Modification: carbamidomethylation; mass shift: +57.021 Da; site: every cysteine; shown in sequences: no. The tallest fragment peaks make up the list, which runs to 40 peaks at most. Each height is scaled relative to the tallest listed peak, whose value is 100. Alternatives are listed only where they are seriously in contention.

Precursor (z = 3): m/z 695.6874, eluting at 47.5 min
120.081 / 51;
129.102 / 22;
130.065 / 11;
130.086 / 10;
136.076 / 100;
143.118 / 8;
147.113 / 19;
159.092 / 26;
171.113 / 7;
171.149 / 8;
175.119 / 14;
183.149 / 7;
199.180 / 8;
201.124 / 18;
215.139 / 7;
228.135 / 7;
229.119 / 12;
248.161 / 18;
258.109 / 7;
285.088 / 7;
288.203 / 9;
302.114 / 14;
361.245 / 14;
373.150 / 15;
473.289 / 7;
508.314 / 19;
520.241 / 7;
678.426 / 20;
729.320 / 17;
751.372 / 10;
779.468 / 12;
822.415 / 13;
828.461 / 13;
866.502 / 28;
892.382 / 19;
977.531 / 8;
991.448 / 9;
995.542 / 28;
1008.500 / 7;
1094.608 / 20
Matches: {"WDAVGAEYVVESTGLFLTK": 0.99}
Modified residues: none | Formula: C97H145N21O30 | Intensity explained: 79% | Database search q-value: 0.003 | Observed mass: 2084.040 Da | Peptide ends: one end was not made by the enzyme | Order not fixed by the main ion series: W1-D2, V4-E7, T13-L15
Peaks accounted for:
  147.11 y1
  248.16 y2
  361.25 y3
  508.31 y4
  779.47 y7
  866.50 y8
  995.54 y9
  1094.61 y10
  302.11 b2
  373.15 b3
  729.32 b7
  892.38 b8
  991.45 b9
  129.10 y1-18
  130.09 y1-17
  977.53 y9-18
  143.12 internal-AV-28
  171.11 internal-AV
  201.12 internal-VE-28
  215.14 internal-LT
  228.14 internal-AVG
  229.12 internal-VE
  258.11 internal-GAE
  120.08 imm F
  136.08 imm Y
  159.09 imm W

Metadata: The proteins were cleaved with trypsin. Fragmentation by HCD; spectra measured on Q Exactive HF.